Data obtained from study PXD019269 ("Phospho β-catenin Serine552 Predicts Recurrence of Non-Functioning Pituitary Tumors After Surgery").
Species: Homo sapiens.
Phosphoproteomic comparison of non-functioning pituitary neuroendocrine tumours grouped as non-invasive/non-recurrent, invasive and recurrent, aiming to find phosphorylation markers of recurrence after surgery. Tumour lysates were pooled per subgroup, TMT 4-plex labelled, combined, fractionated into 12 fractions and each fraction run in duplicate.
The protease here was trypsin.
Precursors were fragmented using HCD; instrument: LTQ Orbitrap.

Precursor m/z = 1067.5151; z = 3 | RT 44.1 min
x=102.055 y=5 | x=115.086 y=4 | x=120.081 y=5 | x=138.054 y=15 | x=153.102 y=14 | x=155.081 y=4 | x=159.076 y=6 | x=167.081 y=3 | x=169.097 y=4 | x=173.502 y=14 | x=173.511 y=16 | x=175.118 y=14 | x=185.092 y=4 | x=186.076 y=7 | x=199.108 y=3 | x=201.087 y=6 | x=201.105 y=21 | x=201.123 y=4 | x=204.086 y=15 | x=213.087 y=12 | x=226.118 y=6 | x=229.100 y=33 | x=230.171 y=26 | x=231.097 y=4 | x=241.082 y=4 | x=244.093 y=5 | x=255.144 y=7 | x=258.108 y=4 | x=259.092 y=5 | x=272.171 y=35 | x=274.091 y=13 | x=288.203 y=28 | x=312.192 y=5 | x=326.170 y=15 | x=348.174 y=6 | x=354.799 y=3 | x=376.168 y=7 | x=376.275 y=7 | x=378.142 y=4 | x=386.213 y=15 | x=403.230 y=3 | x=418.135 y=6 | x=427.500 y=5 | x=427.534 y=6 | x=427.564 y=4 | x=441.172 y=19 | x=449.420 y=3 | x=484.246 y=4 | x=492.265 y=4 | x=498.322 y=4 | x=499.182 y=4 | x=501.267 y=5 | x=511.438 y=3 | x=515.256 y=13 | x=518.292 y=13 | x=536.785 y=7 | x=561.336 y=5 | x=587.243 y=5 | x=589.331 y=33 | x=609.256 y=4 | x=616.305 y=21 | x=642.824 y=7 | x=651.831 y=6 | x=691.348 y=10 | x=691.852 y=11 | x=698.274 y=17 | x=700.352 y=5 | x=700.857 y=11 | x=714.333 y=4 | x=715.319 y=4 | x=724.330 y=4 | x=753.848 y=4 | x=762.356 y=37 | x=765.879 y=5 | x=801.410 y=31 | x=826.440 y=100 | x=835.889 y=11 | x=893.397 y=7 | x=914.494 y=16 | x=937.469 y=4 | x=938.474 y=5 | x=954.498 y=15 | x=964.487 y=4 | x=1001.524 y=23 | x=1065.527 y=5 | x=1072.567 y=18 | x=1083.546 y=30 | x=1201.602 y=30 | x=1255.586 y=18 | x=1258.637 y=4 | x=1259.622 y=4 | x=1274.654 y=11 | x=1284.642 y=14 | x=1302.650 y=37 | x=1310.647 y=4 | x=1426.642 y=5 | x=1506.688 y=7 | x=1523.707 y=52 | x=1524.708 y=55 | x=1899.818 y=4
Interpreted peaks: {"y1 +R": 175.12, "y2 +P": 272.17, "y3 +N": 386.21, "y4 +E": 515.26, "y5 +T": 616.31, "y7 +PL": 826.44, "y8 +Q": 954.50, "y9 +E": 1083.55, "y11 +GD": 1255.59, "y13 +GN": 1426.64, "y14 +P": 1523.71, "y14++": 762.36, "y15++ +F": 835.89, "b3 +AC[Carbamidomethyl]K[TMT6plex]": 589.33, "b5 +PD": 801.41, "b6 +L": 914.49, "b7 +S": 1001.52, "b7++": 501.27, "b8 +A": 1072.57, "b8++": 536.79, "b9 +E": 1201.60, "b10 +T": 1302.65, "b10++": 651.83, "b11++ +P": 700.35, "b12++ +M": 765.88, "y2-NH3": 255.14, "y8-NH3": 937.47, "y9-H2O": 1065.53, "y14-NH3": 1506.69, "y14-NH3++": 753.85, "b7-H2O++": 492.27, "b10-H2O": 1284.64, "b10-H2O++": 642.82, "b11-H2O++": 691.35, "a3": 561.34, "a10": 1274.65, "internal PG": 155.08, "internal SA": 159.08, "internal PD-CO": 185.09, "internal TP": 199.11, "internal AE": 201.09, "internal PM-CO": 201.11, "internal LS": 201.12, "internal PD": 213.09, "internal QP": 226.12, "internal PM": 229.10, "internal ET": 231.10, "internal EN": 244.09, "internal EQ": 258.11, "internal PLT": 312.19, "internal PDL": 326.17, "internal PMF": 376.17, "internal PGNGD": 441.17, "internal C[Carbamidomethyl]K[TMT6plex]": 518.29, "imm(E)": 102.06, "imm(F)": 120.08, "intact tag": 230.17, "b11-H2O++ 13C": 691.85, "y8-NH3 13C": 938.47, "y14 13C": 1524.71}
Leading candidate: AC[Carbamidomethyl]K[TMT6plex]PDLSAETPMFPGNGDEQPLTENPR - secure
Modifications: carbamidomethylation on C2 and a TMT 6/10/11-plex tag on K3; Intensity explained: 77%; Backbone bonds with an ion: 20 of 26; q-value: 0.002; Protein: Pro-opiomelanocortin (POMC, P01189); Protein positions: 49-75; Species: Homo sapiens; Order not shown by the fragments: A1-K3, P4-D5, G15-N16, G17-D18, P21-L22